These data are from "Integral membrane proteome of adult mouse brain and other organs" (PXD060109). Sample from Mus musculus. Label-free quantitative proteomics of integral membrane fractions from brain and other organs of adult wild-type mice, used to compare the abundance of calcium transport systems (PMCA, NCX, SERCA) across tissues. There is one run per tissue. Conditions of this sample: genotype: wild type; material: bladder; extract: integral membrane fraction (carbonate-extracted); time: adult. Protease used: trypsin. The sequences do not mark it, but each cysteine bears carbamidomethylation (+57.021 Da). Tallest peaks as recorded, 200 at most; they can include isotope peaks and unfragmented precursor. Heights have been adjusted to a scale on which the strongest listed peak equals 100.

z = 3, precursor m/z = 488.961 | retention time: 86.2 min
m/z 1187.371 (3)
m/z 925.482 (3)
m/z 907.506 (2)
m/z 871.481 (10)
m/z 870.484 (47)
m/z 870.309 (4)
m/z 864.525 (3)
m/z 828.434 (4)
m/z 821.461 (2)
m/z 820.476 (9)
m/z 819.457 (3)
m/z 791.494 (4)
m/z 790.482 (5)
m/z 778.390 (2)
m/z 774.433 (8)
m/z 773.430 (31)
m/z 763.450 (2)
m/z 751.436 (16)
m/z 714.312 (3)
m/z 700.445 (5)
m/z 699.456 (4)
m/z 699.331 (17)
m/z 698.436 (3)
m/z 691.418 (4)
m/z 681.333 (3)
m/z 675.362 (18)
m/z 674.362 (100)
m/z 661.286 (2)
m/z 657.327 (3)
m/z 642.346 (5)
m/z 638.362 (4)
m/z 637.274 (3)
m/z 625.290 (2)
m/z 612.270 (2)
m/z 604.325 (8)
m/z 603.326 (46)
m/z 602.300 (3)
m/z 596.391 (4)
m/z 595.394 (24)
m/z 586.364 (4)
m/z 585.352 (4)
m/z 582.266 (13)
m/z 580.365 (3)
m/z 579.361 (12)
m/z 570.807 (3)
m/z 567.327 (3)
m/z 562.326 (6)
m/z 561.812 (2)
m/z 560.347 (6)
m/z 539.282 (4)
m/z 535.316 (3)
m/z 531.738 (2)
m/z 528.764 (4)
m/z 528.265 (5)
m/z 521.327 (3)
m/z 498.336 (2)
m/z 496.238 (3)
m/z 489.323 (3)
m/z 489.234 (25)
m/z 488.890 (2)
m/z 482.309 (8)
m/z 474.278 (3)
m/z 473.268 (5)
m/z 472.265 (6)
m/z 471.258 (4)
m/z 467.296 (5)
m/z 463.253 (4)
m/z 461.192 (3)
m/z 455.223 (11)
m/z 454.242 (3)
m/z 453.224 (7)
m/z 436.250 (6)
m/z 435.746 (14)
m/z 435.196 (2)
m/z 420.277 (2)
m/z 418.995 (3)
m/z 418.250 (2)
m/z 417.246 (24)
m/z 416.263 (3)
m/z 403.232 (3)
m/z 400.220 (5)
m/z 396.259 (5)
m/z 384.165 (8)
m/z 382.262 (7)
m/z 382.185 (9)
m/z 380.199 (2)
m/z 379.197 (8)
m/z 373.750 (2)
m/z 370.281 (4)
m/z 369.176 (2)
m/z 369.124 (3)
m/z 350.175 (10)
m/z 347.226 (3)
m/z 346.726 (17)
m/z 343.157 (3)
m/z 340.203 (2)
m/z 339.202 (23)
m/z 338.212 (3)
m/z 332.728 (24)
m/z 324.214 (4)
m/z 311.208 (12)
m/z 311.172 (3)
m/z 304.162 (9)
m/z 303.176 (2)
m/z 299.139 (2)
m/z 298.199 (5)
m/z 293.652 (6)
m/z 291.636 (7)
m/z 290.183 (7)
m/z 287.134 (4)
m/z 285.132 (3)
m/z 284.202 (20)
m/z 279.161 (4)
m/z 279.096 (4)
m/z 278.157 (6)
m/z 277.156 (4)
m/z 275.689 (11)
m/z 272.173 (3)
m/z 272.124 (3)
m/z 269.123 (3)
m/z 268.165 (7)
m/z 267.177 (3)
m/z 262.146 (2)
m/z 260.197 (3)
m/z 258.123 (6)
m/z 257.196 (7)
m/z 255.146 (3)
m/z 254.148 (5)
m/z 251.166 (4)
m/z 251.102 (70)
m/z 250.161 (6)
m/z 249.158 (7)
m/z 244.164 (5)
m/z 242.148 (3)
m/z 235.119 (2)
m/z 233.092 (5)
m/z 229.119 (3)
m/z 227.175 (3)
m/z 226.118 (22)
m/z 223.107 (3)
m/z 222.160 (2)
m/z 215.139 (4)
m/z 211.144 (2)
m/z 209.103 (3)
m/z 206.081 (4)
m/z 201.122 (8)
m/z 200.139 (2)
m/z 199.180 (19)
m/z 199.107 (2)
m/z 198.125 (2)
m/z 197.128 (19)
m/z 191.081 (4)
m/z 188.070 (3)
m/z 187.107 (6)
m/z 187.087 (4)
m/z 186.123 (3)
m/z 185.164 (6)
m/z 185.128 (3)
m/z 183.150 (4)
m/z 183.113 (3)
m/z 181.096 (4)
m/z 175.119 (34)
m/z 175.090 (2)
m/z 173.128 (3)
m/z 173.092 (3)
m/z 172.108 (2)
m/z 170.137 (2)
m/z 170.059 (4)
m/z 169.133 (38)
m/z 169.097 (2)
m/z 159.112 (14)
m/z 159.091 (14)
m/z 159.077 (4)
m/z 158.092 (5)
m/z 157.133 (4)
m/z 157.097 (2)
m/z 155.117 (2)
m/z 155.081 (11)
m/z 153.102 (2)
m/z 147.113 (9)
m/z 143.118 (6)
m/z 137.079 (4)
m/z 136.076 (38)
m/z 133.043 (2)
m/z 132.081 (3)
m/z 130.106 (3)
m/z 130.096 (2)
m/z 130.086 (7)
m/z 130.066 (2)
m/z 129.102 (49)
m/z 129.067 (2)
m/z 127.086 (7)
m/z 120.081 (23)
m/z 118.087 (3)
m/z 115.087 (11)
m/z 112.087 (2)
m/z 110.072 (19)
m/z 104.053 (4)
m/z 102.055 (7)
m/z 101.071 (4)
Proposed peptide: KKPGALPVAWLER
Confidence: near certain, 99%
Chemical formula: C69H113N19O16
Calculated mass: 1463.8613 Da
Bonds covered: 9 of 12
Species: Mus musculus
Precursor neutral mass: 1463.861 Da
Stretches of unproven order: P3-A5
Labelled peaks: y1 175.119 | y2 304.162 | y3 417.246 | y4 603.326 | y5 674.362 | y6 773.430 | y7 870.484 | y7++ 435.746 | b2 257.196 | b2++ 129.102 | b5 482.309 | b6 595.394 | b6++ 298.199 | b7++ 346.726 | b8++ 396.259 | y1-NH3 158.092 | y2-NH3 287.134 | y3-NH3 400.220 | y4-NH3++ 293.652 | b7-NH3++ 338.212 | int PGA 226.118 | int GAL 242.148 | int PVA 268.165 | int PGAL 339.202 | int PVAW 454.242 | int PVAWL 567.327 | imm(E) 102.055 | imm(R-NH3) 112.087 | imm(W) 159.091 | int PGAL 13C 340.203 | b7++ 13C 347.226 | y3 13C 418.250 | y7++ 13C 436.250 | y4 13C 604.325 | y5 13C 675.362 | y6 13C 774.433 | y7 13C 871.481